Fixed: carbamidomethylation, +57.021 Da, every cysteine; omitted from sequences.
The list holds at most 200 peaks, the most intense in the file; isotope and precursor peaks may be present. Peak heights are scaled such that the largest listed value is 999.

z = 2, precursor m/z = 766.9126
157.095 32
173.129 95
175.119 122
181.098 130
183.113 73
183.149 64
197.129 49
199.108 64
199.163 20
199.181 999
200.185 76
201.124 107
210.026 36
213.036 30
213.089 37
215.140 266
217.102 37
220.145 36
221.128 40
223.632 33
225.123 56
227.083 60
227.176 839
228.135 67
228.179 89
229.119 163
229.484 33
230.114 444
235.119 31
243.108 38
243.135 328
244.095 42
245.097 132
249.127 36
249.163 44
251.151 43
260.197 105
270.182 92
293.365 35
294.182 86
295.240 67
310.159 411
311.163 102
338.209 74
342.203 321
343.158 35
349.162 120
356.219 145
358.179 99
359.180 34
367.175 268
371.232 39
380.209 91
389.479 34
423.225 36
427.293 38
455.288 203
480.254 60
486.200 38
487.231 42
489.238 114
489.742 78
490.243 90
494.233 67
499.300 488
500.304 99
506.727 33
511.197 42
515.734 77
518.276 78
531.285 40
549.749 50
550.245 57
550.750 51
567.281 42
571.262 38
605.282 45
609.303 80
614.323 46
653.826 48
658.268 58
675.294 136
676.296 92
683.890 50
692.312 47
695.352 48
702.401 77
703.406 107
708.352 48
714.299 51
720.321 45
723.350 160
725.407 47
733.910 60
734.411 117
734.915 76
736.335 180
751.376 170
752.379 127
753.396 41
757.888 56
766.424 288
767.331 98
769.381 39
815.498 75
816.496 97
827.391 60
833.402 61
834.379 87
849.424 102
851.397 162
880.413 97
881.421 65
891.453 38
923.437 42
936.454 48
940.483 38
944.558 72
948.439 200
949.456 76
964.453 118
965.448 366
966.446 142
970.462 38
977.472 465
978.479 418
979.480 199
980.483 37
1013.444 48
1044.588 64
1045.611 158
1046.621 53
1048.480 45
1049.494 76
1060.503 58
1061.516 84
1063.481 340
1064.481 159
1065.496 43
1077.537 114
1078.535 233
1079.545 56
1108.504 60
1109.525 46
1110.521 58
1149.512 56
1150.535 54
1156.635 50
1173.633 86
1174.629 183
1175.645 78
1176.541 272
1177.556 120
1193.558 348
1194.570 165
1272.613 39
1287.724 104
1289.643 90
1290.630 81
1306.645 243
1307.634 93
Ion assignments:
mz,ion
230.114,y2 +PN
367.175,y3 +H
480.254,y4 +I
609.303,y5 +E
723.350,y6 +N
851.397,y7 +Q
965.448,y8 +N
1078.535,y9 +L
1193.558,y10 +D
1306.645,y11 +L
653.826,y11++
227.176,b2 +IL
455.288,b4 +LD
213.089,y2-NH3
349.162,y3-H2O
833.402,y7-H2O
834.379,y7-NH3
1061.516,y9-NH3
1176.541,y10-NH3
199.181,a2
427.293,a4
342.203,internal-LLD
486.200,internal-NQNE
200.185,a2 13C
228.179,b2 13C
966.446,y8 13C
1079.545,y9 13C
1194.570,y10 13C
Possible sequences:
  ILLDLNQNEIHPN (firm)
Chemical formula: C67H109N19O22; Error: +7.3 ppm; Share of listed intensity explained: 33%; Bond coverage: 10 of 12; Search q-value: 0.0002; Precursor neutral mass: 1531.811 Da

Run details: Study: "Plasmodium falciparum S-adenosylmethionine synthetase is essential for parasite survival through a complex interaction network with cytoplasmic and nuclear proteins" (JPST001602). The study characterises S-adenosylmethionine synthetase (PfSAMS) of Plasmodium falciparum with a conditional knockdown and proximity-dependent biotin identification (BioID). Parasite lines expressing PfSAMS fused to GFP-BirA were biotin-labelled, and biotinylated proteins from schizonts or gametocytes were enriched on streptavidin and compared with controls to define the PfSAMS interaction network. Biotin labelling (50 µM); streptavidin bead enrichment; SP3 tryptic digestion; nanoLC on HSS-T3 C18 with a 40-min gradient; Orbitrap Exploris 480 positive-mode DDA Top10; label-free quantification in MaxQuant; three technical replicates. Conditions of this sample: organism: Plasmodium falciparum; strain: NF54; extract: streptavidin pull-down of biotinylated proteins; method: nanoLC-MS/MS Orbitrap Exploris 480 DDA positive mode. Proteolysis was carried out with trypsin. Precursor fragmentation: HCD.